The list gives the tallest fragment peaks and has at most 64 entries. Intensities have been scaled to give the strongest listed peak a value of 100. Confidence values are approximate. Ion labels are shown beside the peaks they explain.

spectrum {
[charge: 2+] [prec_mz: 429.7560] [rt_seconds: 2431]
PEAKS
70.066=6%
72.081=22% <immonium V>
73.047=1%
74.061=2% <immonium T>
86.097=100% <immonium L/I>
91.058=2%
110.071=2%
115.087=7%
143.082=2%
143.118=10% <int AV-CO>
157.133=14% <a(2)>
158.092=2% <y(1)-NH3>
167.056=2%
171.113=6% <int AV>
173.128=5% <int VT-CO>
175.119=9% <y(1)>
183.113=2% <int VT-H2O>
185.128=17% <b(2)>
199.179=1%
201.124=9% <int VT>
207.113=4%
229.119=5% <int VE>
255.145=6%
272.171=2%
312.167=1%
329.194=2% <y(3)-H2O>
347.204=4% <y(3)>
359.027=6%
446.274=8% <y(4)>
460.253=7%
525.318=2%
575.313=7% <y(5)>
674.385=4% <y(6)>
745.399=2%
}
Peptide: LAVEVTAR, probability 0.99
Modified residues: none | Theoretical neutral mass: 857.4971 Da | Mass error: +0.4 ppm | Bonds covered: 5 of 7 | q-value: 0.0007 | Neutral mass: 857.497 Da | Order not shown by the fragments: L1-A2, T6-A7

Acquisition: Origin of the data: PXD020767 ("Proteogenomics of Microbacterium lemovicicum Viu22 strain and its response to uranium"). The origin of the sample is Microbacterium sp. LEw-1055. Sample details: strain: Viu22. Proteolytic enzyme: trypsin. Measured on Q Exactive HF.